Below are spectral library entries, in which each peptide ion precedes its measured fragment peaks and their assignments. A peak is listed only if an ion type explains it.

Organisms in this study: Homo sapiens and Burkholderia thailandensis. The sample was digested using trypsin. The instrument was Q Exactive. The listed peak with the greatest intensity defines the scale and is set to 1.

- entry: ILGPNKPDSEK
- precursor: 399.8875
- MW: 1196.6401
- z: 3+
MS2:
102.056 0.04 = imm E | 127.087 0.30 = internal-GP-CO | 129.102 0.50 = y1-H2O+
130.086 0.23 = y1-NH3+ | 143.118 0.04 = internal-LG-CO | 147.113 0.37 = y1+
155.082 0.17 = internal-GP | 171.113 0.05 = internal-LG | 199.072 0.05 = internal-SE-H2O
199.181 0.75 = a2+ | 212.103 0.11 = internal-PN | 213.087 0.04 = internal-PD
217.082 0.03 = internal-SE | 227.175 0.17 = b2+ | 243.146 0.05 = internal-NK
258.144 0.04 = y2-H2O+ | 269.123 0.06 = internal-GPN | 276.155 0.04 = y2+
300.120 0.04 = internal-PDS | 340.198 0.07 = internal-PNK | 363.187 0.30 = y3+
397.218 0.08 = internal-GPNK | 409.204 0.03 = y7++ | 449.221 0.06 = y8-NH3++
457.733 0.34 = y8++ | 477.237 0.06 = y9-H2O++ | 477.733 0.11 = y9-NH3++
486.243 1.00 = y9++ | 542.786 0.28 = y10++ | 557.253 0.08 = y5-H2O+
575.267 0.67 = y5+ | 703.362 0.16 = y6+ | 800.383 0.04 = y7-NH3+
817.406 0.19 = y7+ | 914.451 0.04 = y8+ | 971.472 0.04 = y9+
Match confidence: 99%